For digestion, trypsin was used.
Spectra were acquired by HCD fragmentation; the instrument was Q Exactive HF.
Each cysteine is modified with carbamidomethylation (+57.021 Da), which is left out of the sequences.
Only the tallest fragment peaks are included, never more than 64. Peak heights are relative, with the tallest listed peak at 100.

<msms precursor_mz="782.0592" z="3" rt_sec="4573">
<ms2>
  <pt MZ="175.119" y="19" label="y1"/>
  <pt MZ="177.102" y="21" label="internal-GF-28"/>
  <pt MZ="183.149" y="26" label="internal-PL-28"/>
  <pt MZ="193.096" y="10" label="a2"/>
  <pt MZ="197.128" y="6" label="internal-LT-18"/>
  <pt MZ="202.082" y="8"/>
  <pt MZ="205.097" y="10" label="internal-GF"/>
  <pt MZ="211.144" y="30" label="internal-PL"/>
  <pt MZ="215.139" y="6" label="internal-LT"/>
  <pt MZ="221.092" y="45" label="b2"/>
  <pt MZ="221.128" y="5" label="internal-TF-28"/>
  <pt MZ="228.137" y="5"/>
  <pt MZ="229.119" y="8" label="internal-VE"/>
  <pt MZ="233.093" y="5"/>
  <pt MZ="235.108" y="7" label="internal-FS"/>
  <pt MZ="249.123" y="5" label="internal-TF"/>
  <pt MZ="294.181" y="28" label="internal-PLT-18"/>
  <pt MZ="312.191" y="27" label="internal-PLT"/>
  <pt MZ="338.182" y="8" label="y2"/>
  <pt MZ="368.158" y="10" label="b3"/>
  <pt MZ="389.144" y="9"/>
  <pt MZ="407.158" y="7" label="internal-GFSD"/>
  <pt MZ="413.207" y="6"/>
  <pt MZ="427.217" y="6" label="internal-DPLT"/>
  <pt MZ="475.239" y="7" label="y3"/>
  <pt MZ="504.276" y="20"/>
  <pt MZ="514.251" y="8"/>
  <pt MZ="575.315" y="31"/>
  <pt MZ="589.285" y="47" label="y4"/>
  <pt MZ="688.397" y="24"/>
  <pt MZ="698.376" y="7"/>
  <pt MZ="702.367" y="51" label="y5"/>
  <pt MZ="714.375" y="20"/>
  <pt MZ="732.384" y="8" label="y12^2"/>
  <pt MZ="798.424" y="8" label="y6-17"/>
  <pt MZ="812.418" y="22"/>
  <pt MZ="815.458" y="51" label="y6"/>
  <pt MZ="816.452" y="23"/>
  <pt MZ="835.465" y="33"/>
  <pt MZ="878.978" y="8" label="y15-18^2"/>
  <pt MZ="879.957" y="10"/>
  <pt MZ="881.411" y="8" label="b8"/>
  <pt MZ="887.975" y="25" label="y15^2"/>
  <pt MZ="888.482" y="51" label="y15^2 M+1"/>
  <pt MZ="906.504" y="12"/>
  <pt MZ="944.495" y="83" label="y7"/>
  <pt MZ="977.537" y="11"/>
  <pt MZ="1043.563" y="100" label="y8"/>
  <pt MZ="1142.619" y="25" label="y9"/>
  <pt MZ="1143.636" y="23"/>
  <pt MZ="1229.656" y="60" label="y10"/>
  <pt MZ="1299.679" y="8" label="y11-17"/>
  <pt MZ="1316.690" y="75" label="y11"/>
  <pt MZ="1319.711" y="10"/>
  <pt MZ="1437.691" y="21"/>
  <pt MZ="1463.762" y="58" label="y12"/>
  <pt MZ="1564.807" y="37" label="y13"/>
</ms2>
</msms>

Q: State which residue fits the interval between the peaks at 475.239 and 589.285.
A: Measured gap 114.046 versus residue mass 114.043: a match to asparagine (N).

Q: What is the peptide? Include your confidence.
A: YGFSDPLTFSSVVELINHYR - 0.99

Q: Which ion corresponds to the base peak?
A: The ion y8 accounts for m/z 1043.563: the last 8 residues (VELINHYR), charge 1+.

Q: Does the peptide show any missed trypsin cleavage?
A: No missed cleavages.

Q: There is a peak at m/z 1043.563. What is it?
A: m/z 1043.563 is labelled y8, which refers to the last 8 residues (VELINHYR), charge 1+.